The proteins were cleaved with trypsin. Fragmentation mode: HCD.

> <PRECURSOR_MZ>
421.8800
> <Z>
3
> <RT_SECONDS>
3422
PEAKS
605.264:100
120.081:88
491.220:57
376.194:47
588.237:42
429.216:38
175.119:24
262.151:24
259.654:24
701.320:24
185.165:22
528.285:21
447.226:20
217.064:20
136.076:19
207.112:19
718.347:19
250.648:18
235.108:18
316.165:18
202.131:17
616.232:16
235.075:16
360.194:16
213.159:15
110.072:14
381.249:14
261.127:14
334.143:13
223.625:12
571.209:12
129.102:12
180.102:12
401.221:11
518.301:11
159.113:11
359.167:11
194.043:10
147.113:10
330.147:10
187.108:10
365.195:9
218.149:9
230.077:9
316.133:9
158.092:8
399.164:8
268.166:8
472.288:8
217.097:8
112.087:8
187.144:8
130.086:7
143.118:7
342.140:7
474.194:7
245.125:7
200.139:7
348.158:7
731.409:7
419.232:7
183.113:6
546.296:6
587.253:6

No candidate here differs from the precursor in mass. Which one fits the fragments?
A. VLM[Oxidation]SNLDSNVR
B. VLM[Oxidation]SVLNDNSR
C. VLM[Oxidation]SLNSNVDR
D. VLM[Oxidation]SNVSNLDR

Final answer: B, VLM[Oxidation]SVLNDNSR. How many b and y ions does each candidate match? 4 for A, 10 for B, 4 for C and 4 for D.

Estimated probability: 0.90
Ion assignments:
mz,ion
112.087,immonium R-17
158.092,y1-17
159.113,int(SV-28)
175.119,y1
185.165,a2
187.108,int(SV)
213.159,b2
217.064,int(M[Oxidation]S-18)
230.077,int(ND)
235.075,int(M[Oxidation]S)
245.125,y2-17
261.127,int(LM[Oxidation])
262.151,y2
316.133,int(M[Oxidation]SV-18)
330.147,int(LM[Oxidation]S-18)
334.143,int(M[Oxidation]SV)
348.158,int(LM[Oxidation]S)
359.167,y3-17
360.194,b3
376.194,y3
419.232,a4
429.216,b4-18
447.226,b4
474.194,y4-17
491.220,y4
518.301,a5
528.285,b5-18
546.296,b5
587.253,y5-18
588.237,y5-17
605.264,y5
701.320,y6-17
718.347,y6